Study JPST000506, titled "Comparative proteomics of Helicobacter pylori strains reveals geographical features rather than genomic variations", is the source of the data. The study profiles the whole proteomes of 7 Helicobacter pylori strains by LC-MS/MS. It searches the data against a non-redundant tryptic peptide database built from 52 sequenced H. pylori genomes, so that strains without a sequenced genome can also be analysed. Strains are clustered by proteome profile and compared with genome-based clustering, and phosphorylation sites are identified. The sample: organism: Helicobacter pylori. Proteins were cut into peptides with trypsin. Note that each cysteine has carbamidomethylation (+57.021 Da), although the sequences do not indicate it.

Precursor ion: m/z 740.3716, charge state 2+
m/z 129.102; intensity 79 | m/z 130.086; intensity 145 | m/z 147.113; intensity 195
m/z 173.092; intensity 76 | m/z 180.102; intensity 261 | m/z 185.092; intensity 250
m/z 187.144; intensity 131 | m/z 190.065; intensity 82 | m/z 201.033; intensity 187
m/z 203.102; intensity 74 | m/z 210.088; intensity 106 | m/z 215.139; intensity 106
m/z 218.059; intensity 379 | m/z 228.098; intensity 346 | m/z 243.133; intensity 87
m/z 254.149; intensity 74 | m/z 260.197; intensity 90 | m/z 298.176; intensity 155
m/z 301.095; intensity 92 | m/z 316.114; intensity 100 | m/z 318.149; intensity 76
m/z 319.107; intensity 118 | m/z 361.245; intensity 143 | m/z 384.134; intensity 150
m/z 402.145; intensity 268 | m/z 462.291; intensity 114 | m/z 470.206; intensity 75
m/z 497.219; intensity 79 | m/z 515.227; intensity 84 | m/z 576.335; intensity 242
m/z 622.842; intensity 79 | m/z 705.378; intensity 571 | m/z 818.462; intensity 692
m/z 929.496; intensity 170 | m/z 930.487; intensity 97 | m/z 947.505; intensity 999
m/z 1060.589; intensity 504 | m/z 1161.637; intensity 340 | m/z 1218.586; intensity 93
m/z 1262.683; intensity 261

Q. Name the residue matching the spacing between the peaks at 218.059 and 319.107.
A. Spacing 101.048 -> threonine (T), residue mass 101.048.

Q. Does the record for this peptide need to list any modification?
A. No reportable modification.

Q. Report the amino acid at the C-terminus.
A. Lysine, K.

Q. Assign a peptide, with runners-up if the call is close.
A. GCTTLEIENTTIK - secure

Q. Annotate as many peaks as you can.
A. [(147.113, "y(1)"), (260.197, "y(2)"), (361.245, "y(3)"), (462.291, "y(4)"), (576.335, "y(5)"), (705.378, "y(6)"), (818.462, "y(7)"), (947.505, "y(8)"), (1060.589, "y(9)"), (1161.637, "y(10)"), (1262.683, "y(11)"), (218.059, "b(2)"), (319.107, "b(3)"), (129.102, "y(1)-H2O"), (130.086, "y(1)-NH3"), (929.496, "y(8)-H2O"), (622.842, "y(11)-H2O^2"), (301.095, "b(3)-H2O"), (402.145, "b(4)-H2O"), (515.227, "b(5)-H2O"), (190.065, "a(2)"), (185.092, "int(TT-H2O)"), (187.144, "int(TL-CO)"), (203.102, "int(TT)"), (215.139, "int(TL)"), (243.133, "int(LE)")]

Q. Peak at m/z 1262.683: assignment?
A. For m/z 1262.683, the assignment is y(11): the last 11 residues (TTLEIENTTIK), charge 1+.

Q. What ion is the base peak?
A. m/z 947.505 corresponds to y(8), i.e. the last 8 residues (EIENTTIK), charge 1+.